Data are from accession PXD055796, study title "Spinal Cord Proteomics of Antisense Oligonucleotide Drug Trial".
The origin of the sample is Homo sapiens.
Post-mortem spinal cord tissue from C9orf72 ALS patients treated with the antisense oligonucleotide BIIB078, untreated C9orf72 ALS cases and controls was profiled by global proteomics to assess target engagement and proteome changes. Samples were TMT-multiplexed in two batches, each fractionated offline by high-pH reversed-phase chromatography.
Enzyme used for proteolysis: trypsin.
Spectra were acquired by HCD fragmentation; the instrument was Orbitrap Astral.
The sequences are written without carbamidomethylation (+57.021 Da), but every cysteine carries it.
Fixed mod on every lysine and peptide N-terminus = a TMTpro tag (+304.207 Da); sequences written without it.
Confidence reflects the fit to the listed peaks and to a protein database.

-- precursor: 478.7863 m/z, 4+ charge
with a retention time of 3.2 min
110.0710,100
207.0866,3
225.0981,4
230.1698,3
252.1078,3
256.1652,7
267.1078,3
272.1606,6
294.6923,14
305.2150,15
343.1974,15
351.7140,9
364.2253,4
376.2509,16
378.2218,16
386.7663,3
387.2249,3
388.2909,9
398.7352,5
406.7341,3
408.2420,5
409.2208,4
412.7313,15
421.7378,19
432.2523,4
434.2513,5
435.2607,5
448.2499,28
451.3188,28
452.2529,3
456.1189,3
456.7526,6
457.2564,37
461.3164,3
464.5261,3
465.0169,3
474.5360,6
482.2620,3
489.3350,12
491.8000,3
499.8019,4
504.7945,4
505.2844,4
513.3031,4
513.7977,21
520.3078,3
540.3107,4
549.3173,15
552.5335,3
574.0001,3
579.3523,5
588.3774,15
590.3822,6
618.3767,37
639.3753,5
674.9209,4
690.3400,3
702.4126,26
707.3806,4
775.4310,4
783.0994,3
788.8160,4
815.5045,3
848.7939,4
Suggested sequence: ALEHSALAINHK [99%]
Modifications: only the fixed ones
Formula: C73[13C]14H144N20[15N]4O23
Theoretical neutral mass: 1911.1187 Da
Precursor mass error: -1.4 ppm
Backbone bonds with an ion: 11 of 11
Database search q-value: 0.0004
Neutral mass: 1911.116 Da
Matched peaks: {"110.0710": "imm. H", "457.2564": "b6++", "618.3767": "b3+", "448.2499": "b6-H2O++", "451.3188": "y1+", "513.7977": "b7++", "421.7378": "b5++", "376.2509": "b1+", "378.2218": "b4++", "343.1974": "y3-NH3++", "588.3774": "y2+", "549.3173": "b8++", "305.2150": "tag ion", "412.7313": "b5-H2O++", "294.6923": "y2++", "489.3350": "b2+", "351.7140": "y3++", "256.1652": "internal ALA", "590.3822": "a3+", "272.1606": "internal SAL", "435.2607": "y5-NH3++", "579.3523": "y8++", "540.3107": "b8-H2O++", "432.2523": "y9+++", "504.7945": "b7-H2O++", "225.0981": "internal HS", "409.2208": "internal HSAL", "207.0866": "internal HS-H2O", "252.1078": "internal NH", "491.8000": "y6-NH3++", "267.1078": "internal EH", "815.5045": "y4+"}